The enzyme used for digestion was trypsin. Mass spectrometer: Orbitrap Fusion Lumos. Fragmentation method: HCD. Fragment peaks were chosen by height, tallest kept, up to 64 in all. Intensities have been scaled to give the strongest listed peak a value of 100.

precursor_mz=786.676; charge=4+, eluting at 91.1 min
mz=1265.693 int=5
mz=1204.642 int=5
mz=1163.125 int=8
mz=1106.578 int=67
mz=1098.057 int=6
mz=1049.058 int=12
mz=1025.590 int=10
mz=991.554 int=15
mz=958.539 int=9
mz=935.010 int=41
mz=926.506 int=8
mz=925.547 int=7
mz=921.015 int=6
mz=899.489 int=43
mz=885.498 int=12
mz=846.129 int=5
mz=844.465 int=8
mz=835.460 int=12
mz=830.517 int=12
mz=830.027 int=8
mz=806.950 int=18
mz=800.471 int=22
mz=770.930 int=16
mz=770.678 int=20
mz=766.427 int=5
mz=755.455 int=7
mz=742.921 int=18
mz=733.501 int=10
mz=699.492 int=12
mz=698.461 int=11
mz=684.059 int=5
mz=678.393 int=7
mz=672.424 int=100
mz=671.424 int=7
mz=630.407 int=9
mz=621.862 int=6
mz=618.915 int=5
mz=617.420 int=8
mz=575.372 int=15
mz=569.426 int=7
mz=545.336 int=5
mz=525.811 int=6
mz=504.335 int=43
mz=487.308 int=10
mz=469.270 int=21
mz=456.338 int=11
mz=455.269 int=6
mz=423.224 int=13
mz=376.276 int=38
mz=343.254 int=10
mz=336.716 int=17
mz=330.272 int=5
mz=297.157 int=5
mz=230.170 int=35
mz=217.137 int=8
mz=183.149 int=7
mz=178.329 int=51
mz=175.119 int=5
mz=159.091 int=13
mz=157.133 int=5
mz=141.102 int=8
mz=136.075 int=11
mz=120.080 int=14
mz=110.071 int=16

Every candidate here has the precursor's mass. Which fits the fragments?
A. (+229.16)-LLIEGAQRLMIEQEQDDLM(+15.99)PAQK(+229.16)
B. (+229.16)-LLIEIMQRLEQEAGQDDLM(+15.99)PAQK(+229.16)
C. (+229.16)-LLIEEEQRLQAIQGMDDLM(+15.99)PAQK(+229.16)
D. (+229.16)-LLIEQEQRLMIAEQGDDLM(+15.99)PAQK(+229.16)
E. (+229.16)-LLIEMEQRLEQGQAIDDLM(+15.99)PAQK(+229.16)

E - (+229.16)-LLIEMEQRLEQGQAIDDLM(+15.99)PAQK(+229.16). Matched b and y ion counts: 13 for A, 13 for B, 13 for C, 13 for D and 21 for E.

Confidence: 0.99
Ions assigned: 230.170 [cleaved tag], 297.157 [int(PAQ)], 336.716 [y4 2+], 343.254 [b1], 376.276 [y1], 456.338 [b2], 487.308 [y2-NH3], 504.335 [y2], 569.426 [b3], 575.372 [y3], 621.862 [b8 2+], 672.424 [y4], 678.393 [b9 2+], 698.461 [b4], 742.921 [b10 2+], 770.678 [prec-CH4SO 4+], 770.930 [prec-CH4SO 4+ iso1], 806.950 [b11 2+], 835.460 [b12 2+], 899.489 [b13 2+], 935.010 [b14 2+], 958.539 [b6], 991.554 [b15 2+], 1049.058 [b16 2+], 1098.057 [b17-NH3 2+], 1106.578 [b17 2+], 1163.125 [b18 2+]